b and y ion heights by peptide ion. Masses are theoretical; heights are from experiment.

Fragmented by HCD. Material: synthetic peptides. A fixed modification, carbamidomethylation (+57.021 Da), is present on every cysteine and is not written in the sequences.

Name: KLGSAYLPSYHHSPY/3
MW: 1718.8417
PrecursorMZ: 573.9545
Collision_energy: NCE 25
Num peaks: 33
182.081 80 y1
242.186 60 b2
279.134 599 y2
310.674 20 b6 2+
320.646 20 y5 2+
366.166 100 y3
367.216 40 b7 2+
402.177 30 y6 2+
415.742 10 b8 2+
457.277 120 b5
459.258 10 b9 2+
494.220 999 y8 2+
503.225 50 y4
550.762 80 y9 2+
609.319 30 b11 2+
620.340 829 b6
632.293 20 y10 2+
640.284 80 y5
667.812 20 y11 2+
677.849 100 b12 2+
711.328 30 y12 2+
721.365 420 b13 2+
733.424 500 b7
739.839 240 y13 2+
769.891 30 b14 2+
796.381 200 y14 2+
803.347 50 y6
890.379 110 y7
917.509 30 b9
987.432 529 y8
1080.572 20 b10
1100.516 30 y9
1217.631 20 b11

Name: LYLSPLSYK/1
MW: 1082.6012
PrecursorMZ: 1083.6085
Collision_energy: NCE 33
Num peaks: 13
147.113 90 y1
277.155 280 b2
310.176 110 y2
390.239 90 b3
397.208 370 y3
477.271 100 b4
510.292 70 y4
574.324 110 b5
607.345 999 y5
687.408 60 b6
694.377 340 y6
807.461 130 y7
970.524 50 y8

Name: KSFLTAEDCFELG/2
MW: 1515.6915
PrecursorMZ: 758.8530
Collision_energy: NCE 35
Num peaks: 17
189.123 999 y2
216.134 40 b2
318.166 40 y3
363.203 80 b3
389.211 30 b7 2+
446.724 70 b8 2+
465.234 10 y4
476.287 270 b4
526.740 50 b9 2+
577.334 200 b5
600.274 20 b10 2+
648.372 190 b6
777.414 230 b7
892.441 270 b8
1052.472 400 b9
1199.540 180 b10
1328.583 250 b11

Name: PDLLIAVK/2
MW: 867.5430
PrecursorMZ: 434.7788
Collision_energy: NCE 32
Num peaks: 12
147.113 589 y1
213.087 909 b2
246.181 360 y2
317.218 490 y3
326.171 559 b3
430.302 360 y4
439.255 310 b4
543.386 320 y5
552.339 170 b5
623.376 160 b6
656.471 519 y6
771.497 999 y7

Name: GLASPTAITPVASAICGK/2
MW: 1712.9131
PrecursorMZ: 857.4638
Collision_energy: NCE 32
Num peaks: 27
147.113 30 y1
171.113 450 b2
204.134 80 y2
242.150 350 b3
329.182 150 b4
364.165 400 y3
426.235 150 b5
451.742 40 y9 2+
477.249 170 y4
502.266 20 y10 2+
527.282 130 b6
548.286 120 y5
598.320 80 b7
635.318 220 y6
693.376 140 y14 2+
706.355 240 y7
711.404 60 b8
805.424 50 y8
812.451 40 b9
902.476 999 y9
909.504 20 b10
1003.524 729 y10
1116.608 270 y11
1187.645 170 y12
1288.693 80 y13
1385.746 250 y14
1472.778 30 y15

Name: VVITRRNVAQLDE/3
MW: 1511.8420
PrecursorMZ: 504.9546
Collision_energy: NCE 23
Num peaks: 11
148.060 350 y1
199.144 70 b2
263.087 220 y2
376.171 20 y3
469.798 20 b8 2+
505.317 70 b9 2+
569.346 380 b10 2+
625.888 599 b11 2+
657.860 200 y11 2+
683.402 999 b12 2+
707.394 30 y12 2+

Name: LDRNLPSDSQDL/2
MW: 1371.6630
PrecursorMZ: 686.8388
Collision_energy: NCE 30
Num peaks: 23
132.102 110 y1
229.118 80 b2
247.129 240 y2
355.203 50 b6 2+
375.187 40 y3
385.219 50 b3
398.719 10 b7 2+
456.233 120 b8 2+
462.219 10 y4
499.262 210 b4
499.749 90 b9 2+
563.778 30 b10 2+
612.346 999 b5
621.291 70 b11 2+
709.399 60 b6
761.331 250 y7
796.431 120 b7
911.458 340 b8
998.490 140 b9
1126.549 130 b10
1144.559 20 y10
1241.576 80 b11
1259.586 10 y11

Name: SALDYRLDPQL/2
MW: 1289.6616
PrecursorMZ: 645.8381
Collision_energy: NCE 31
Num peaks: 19
132.102 80 y1
159.076 400 b2
260.160 70 y2
272.160 140 b3
357.213 529 y3
387.187 90 b4
467.735 40 b8 2+
472.240 30 y4
516.261 30 b9 2+
580.291 40 b10 2+
706.352 100 b6
741.425 60 y6
819.436 80 b7
904.489 200 y7
934.463 999 b8
1019.516 320 y8
1031.516 100 b9
1132.600 160 y9
1159.574 110 b10

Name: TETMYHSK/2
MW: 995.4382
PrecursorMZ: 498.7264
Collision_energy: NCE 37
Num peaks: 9
147.113 350 y1
231.098 999 b2
234.145 500 y2
332.145 150 b3
371.204 919 y3
534.267 609 y4
665.308 320 y5
766.355 879 y6
895.398 110 y7

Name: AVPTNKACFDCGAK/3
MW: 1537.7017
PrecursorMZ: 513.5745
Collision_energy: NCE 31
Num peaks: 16
147.113 154 y1
171.113 365 b2
218.150 58 y2
275.171 58 y3
435.202 307 y4
495.247 38 b9 2+
528.734 134 y9 2+
550.229 96 y5
585.755 327 y10 2+
636.279 749 y11 2+
684.805 999 y12 2+
697.297 115 y6
857.328 250 y7
928.365 384 y8
1056.460 77 y9
1170.503 58 y10

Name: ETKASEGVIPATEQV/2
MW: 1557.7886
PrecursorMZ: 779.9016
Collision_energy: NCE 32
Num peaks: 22
118.086 30 y1
231.098 160 b2
246.145 260 y2
375.187 50 y3
430.230 100 b4
476.235 70 y4
506.769 10 b10 2+
517.262 50 b5
547.272 20 y5
592.812 10 b12 2+
644.325 999 y6
646.304 60 b6
703.326 30 b7
721.362 10 b14 2+
757.409 170 y7
802.394 240 b8
915.478 490 b9
1012.531 20 b10
1083.568 90 b11
1184.616 30 b12
1200.611 10 y12
1313.658 50 b13

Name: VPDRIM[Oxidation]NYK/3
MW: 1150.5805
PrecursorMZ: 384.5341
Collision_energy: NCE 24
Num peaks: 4
147.113 20 y1
420.723 30 y6 2+
478.237 90 y7 2+
526.763 999 y8 2+

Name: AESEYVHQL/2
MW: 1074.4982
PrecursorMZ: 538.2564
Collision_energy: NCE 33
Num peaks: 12
132.102 72 y1
201.087 840 b2
260.160 174 y2
288.119 87 b3
330.179 43 y5 2+
397.219 999 y3
417.162 29 b4
496.288 232 y4
659.351 348 y5
788.394 101 y6
875.426 608 y7
1004.468 14 y8